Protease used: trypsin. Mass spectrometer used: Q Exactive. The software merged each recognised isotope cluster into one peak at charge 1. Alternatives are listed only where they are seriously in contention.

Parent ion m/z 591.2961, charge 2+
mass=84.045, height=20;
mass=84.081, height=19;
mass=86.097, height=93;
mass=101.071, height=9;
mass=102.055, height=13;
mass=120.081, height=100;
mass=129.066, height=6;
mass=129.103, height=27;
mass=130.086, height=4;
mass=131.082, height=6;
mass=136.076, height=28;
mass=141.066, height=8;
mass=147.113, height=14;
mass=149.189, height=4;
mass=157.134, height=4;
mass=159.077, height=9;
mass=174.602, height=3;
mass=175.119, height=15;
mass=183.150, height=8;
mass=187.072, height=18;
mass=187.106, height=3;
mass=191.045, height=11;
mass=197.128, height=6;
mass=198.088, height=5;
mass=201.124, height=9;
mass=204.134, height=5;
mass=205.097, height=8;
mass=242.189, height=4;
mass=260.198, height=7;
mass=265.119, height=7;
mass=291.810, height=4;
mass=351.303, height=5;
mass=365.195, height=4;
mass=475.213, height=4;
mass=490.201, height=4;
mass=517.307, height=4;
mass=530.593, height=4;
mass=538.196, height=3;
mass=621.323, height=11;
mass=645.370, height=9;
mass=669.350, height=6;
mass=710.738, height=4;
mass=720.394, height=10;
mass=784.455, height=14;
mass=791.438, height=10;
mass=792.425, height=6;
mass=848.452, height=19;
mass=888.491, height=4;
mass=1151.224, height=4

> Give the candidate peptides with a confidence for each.
ADFGAVM(ox)DVLK
Est. probability: 99%

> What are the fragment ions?
K-17 immonium	84.081
L/I immonium	86.097
int(GA-28)	101.071
F immonium	120.081
int(GA)	129.066
y1-18	129.103
y1-17	130.086
y1	147.113
a2	159.077
b2	187.072
int(FG)	205.097
y2-18	242.189
y2	260.198
y5	621.323
y6	720.394
y8-64	784.455
y7	791.438
y8	848.452